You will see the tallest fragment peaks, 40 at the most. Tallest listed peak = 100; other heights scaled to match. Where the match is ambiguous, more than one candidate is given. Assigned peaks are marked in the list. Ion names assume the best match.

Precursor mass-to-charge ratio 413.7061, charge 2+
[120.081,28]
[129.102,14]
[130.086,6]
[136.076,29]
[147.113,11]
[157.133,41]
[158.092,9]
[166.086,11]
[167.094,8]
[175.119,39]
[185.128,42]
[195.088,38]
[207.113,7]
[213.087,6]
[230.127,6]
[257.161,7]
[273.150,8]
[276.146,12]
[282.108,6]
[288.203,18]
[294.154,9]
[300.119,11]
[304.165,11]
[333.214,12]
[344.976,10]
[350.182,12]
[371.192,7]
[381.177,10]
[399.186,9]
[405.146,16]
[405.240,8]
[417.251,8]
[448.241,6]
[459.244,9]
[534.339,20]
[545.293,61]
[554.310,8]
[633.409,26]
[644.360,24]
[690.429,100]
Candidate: no reliable match
Measured neutral mass: 825.398 Da

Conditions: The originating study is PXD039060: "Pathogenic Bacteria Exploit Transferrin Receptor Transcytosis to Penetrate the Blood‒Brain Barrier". The biological source of the sample is Homo sapiens. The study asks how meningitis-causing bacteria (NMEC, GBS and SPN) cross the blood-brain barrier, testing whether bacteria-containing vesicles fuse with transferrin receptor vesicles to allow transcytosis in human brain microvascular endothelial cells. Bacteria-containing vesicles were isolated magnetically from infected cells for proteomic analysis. Sample conditions: strain: HBMEC (human brain microvascular endothelial cells). Enzyme used for proteolysis: trypsin. The instrument was Q Exactive HF, and the fragmentation method was HCD.